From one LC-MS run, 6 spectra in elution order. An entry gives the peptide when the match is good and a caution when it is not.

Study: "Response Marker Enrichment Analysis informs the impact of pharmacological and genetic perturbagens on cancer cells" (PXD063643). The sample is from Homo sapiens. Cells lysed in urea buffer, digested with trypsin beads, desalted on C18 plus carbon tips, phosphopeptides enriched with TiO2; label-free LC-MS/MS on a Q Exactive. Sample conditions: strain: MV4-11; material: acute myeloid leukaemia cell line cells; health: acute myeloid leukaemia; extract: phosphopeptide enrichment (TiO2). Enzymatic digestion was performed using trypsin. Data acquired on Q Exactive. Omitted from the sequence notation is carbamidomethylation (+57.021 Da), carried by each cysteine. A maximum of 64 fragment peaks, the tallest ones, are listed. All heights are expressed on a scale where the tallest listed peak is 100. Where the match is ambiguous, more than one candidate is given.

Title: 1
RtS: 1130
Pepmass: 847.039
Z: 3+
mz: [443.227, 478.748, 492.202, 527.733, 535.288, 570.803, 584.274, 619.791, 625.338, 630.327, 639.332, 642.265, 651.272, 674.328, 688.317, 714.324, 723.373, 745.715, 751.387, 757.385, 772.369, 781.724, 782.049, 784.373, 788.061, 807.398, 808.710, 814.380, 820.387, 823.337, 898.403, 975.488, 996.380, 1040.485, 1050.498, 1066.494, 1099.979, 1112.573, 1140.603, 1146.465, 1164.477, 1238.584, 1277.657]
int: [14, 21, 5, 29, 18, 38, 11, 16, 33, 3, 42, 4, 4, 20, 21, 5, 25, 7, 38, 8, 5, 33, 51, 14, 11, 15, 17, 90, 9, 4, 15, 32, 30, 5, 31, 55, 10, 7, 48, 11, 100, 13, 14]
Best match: RHSAS[+79.9663]NLHALAHPAPSPGSCS[+79.9663]PK
How sure: unlikely
Other candidates: RHS[+79.9663]ASNLHALAHPAPSPGSCS[+79.9663]PK (unlikely); RHSAS[+79.9663]NLHALAHPAPSPGS[+79.9663]CSPK (unlikely); RHS[+79.9663]ASNLHALAHPAPSPGS[+79.9663]CSPK (unlikely)
Assignments under the best match: 443.23 [b8-H3PO4²⁺], 478.75 [b9-H3PO4²⁺], 527.73 [b9²⁺], 535.29 [b10-H3PO4²⁺], 570.80 [b11-H3PO4²⁺], 584.27 [b10²⁺], 619.79 [b11²⁺], 639.33 [b12-H3PO4²⁺], 642.27 [y12-H2O²⁺], 651.27 [y12²⁺], 688.32 [b12²⁺], 714.32 [y7-H3PO4], 723.37 [b14-H3PO4²⁺], 772.37 [b14²⁺], 814.38 [precursor-H3PO4³⁺], 898.40 [y9-H3PO4], 996.38 [y9], 1066.49 [y11-H3PO4], 1140.60 [b11-H3PO4], 1146.47 [y11-H2O], 1164.48 [y11], 1238.58 [b11], 1277.66 [b12-H3PO4]

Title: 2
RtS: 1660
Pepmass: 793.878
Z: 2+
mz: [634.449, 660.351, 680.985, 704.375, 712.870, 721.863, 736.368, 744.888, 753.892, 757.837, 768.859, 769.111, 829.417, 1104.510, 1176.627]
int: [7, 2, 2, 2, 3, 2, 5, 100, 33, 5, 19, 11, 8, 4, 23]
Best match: SRS[+79.9663]PLHPMSEIPR
How sure: likely
Other candidates: S[+79.9663]RSPLHPMSEIPR (unlikely)
Protein match: E3 ubiquitin-protein ligase RLIM (RLIM, Q9NVW2) | Position in protein: 228-240
Assignments under the best match: 660.35 [b6-H3PO4], 744.89 [precursor-H3PO4²⁺], 829.42 [y7], 1104.51 [b10-H3PO4], 1176.63 [y10]

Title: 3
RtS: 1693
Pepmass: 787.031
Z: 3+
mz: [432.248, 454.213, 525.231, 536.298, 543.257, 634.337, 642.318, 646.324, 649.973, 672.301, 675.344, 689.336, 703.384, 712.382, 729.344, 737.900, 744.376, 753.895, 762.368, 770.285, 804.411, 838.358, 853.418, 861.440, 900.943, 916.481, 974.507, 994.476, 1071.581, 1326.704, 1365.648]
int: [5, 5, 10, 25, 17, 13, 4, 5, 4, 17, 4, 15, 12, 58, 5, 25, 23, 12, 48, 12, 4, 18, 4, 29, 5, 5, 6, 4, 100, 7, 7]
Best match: TPESQPDT[+79.9663]PPGTPLVSQDEKR
How sure: likely
Other candidates: T[+79.9663]PESQPDTPPGTPLVSQDEKR (unlikely); TPES[+79.9663]QPDTPPGTPLVSQDEKR (unlikely)
Protein match: Bifunctional polynucleotide phosphatase/kinase (PNKP, Q96T60) | Position in protein: 111-131
Assignments under the best match: 432.25 [y3], 525.23 [b5-H2O], 536.30 [y9²⁺], 675.34 [y5], 703.38 [y13-H2O²⁺], 712.38 [y13²⁺], 744.38 [y6-H2O], 753.90 [y14-H3PO4²⁺], 762.37 [y6], 838.36 [b8-H3PO4], 861.44 [y7], 1071.58 [y9], 1326.70 [y12]

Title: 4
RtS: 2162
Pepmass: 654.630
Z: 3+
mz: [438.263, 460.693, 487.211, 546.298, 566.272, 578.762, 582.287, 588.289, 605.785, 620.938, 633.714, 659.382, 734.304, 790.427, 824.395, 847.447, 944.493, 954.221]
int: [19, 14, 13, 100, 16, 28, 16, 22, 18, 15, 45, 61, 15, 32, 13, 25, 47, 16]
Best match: T[+79.9663]PQCQHVSPGMLGSINR
How sure: possible
Other candidates: TPQCQHVS[+79.9663]PGMLGSINR (possible)
Protein match: Mis18-binding protein 1 (MIS18BP1, Q6P0N0) | Position in protein: 1035-1051
Assignments under the best match: 546.30 [y5], 659.38 [y6], 734.30 [b6-H3PO4], 790.43 [y7], 847.45 [y8], 944.49 [y9]

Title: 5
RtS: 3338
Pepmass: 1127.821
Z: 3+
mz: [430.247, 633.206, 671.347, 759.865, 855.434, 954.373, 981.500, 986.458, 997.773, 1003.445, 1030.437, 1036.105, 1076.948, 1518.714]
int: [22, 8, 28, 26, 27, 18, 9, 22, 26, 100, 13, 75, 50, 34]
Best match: LYPPGDEEEAELADSSGLYHEGS[+79.9663]PSPGSPWK
How sure: possible
Other candidates: LYPPGDEEEAELADSSGLY[+79.9663]HEGSPSPGSPWK (unlikely); LYPPGDEEEAELADS[+79.9663]SGLYHEGSPSPGSPWK (unlikely); LYPPGDEEEAELADSS[+79.9663]GLYHEGSPSPGSPWK (unlikely)
Assignments under the best match: 430.25 [y3], 671.35 [y6], 855.43 [y8], 1030.44 [b9]

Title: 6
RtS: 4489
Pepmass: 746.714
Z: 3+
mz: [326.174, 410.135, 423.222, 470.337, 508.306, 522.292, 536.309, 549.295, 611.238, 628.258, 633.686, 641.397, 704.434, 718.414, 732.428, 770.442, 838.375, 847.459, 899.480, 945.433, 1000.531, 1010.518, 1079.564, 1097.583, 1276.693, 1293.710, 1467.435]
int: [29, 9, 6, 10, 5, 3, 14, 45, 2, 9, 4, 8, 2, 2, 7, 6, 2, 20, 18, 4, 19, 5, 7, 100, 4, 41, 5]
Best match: S[+79.9663]ELPLDPLPVPTEEGNPLLK
How sure: probable
Explained intensity: 83% | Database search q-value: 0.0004 | Protein match: Neutral amino acid transporter B(0) (SLC1A5, Q15758) | Position in protein: 503-522
Assignments: 410.14 [b3], 423.22 [int(PLDP)], 470.34 [y4], 522.29 [b5-H3PO4], 536.31 [int(PLDPL)], 549.30 [y10²⁺], 628.26 [int(PTEEGN)], 641.40 [y6], 770.44 [y7], 847.46 [b8-H3PO4], 899.48 [y8], 945.43 [b8], 1000.53 [y9], 1079.56 [y10-H2O], 1097.58 [y10], 1276.69 [y12-NH3], 1293.71 [y12]